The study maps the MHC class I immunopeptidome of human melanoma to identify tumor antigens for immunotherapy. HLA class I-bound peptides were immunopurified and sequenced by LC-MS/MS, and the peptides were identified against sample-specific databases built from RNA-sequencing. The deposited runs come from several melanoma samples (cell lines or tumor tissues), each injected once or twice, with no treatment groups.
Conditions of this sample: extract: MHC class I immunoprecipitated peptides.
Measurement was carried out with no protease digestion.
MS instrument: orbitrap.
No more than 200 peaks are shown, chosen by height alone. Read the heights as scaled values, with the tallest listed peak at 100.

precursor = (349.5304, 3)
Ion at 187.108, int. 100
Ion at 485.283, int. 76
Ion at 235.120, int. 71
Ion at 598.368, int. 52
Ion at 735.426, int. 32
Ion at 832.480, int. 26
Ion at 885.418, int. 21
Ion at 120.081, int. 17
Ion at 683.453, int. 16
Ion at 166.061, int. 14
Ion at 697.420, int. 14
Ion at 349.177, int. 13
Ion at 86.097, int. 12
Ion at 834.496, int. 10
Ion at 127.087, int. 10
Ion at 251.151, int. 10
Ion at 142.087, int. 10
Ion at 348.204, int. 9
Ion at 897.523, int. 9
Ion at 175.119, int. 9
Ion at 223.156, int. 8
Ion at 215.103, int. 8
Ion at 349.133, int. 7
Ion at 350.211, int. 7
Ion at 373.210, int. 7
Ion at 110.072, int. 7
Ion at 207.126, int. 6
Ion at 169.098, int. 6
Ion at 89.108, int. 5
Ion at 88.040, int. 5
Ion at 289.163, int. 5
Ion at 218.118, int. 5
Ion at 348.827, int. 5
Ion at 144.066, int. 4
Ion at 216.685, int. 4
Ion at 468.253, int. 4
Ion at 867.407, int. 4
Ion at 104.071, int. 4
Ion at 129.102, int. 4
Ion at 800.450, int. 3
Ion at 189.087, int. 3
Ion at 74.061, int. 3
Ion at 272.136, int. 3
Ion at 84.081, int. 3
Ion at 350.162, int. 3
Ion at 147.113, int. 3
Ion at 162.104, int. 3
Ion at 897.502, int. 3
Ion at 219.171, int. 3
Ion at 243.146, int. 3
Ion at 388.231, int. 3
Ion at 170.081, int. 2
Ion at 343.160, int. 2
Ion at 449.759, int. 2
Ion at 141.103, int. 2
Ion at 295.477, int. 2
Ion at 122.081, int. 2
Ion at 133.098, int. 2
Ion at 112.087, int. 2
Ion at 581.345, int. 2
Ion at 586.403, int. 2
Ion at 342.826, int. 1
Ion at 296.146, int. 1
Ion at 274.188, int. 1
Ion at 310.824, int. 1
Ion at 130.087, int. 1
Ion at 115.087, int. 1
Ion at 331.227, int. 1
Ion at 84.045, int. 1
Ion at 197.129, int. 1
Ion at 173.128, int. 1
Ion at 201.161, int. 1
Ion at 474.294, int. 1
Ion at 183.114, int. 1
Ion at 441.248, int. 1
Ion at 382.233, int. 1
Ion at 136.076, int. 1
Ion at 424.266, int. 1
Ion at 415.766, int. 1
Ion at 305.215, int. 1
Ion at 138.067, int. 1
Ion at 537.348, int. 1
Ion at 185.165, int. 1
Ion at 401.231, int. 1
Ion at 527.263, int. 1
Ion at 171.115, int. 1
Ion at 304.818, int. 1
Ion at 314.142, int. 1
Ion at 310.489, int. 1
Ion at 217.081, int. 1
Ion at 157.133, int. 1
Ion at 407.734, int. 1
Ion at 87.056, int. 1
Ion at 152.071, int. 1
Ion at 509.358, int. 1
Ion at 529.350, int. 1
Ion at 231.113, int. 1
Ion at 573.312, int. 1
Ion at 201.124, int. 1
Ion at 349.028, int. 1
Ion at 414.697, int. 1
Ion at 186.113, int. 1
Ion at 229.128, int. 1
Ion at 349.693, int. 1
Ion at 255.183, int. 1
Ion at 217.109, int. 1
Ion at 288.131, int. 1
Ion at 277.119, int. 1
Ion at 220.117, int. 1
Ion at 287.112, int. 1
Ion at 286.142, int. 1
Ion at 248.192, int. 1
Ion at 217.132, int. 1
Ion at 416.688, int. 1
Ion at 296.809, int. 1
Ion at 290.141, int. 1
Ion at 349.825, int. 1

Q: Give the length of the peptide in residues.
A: 9 residues in total.

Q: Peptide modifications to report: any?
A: No, nothing to report.

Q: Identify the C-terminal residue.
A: R, that is, arginine.

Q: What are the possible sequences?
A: DVPHLPVNR
Confidence: 99%
Competing matches: none

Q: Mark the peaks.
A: a2 at 187.108, y4 at 485.283, internal PH at 235.120, y5 at 598.368, y6 at 735.426, y7 at 832.480, imm L/I at 86.097, internal HL at 251.151, internal PHL at 348.204, y1 at 175.119, internal HL-CO at 223.156, b2 at 215.103, imm H at 110.072, internal PH-CO at 207.126, a1 at 88.040, y2 at 289.163, y4-NH3 at 468.253, y2-NH3 at 272.136, y4 2+ at 243.146, y3 at 388.231, imm R-NH3 at 112.087, y5-NH3 at 581.345, internal VP at 197.129, imm N at 87.056

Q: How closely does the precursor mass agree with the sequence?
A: The deviation from the calculated m/z of 349.5296 is +2.4 ppm.

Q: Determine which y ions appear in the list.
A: y1, y2, y3, y4, y5, y6 and y7.

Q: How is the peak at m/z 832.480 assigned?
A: Ion: y7. m/z: 832.480. Corresponds to the last 7 residues (PHLPVNR), charge 1+.

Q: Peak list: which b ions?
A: b2.